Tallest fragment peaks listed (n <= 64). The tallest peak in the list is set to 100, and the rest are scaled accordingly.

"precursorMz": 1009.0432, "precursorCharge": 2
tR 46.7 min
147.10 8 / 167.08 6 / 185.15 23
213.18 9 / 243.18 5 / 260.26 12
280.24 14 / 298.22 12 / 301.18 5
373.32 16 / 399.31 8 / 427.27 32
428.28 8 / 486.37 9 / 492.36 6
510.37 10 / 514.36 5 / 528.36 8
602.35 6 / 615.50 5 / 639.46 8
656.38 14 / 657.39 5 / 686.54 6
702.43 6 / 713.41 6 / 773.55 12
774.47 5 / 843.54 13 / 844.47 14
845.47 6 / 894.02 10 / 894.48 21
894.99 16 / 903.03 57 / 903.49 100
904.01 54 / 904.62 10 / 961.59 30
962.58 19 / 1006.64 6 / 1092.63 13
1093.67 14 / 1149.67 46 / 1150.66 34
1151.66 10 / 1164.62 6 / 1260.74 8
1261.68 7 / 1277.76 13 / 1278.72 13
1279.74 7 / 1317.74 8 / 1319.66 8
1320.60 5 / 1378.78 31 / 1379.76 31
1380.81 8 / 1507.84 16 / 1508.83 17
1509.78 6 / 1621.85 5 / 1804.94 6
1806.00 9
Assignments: 147.10 -> y1, 260.26 -> y2, 373.32 -> y3, 486.37 -> y4, 615.50 -> y5, 686.54 -> y6, 773.55 -> y7, 904.62 -> y8, 961.59 -> y9, 1092.63 -> y10, 1149.67 -> y11, 1277.76 -> y12, 1378.78 -> y13, 1507.84 -> y14, 1804.94 -> y17, 903.03 -> y17^2, 213.18 -> b2, 510.37 -> b5, 639.46 -> b6, 243.18 -> y2-17, 1260.74 -> y12-17, 894.02 -> y17-18^2, 492.36 -> b5-18, 185.15 -> a2, 774.47 -> y7+i, 962.58 -> y9+i, 1150.66 -> y11+i, 1261.68 -> y12-17+i, 1278.72 -> y12+i, 1379.76 -> y13+i, 1508.83 -> y14+i
Best candidate: IVPSLETQGMGMSAEILLK, firm
Mods: none | Molecular formula: C88H153N21O28S2 | Monoisotopic mass: 2016.0635 Da | Precursor error: +4.1 ppm | Bond coverage: 15 of 18 | From protein: Glycosyl transferase family 2 (Nmar_0165, A9A1U0) | Taxon: Nitrosopumilus maritimus | Measured neutral mass: 2016.072 Da | Residues the ladder does not order: I1-V2, P3-L5

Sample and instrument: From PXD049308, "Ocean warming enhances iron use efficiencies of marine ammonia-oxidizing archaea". Source species: Nitrosopumilus maritimus SCM1. Experimental condition: strain: SCM1; material: whole cells; medium: trace metal clean medium with 1 mM ammonia. Protein digestion was performed with trypsin. Instrument for these spectra: Orbitrap Fusion. Fragment masses are of low resolution, good to about 0.5 m/z.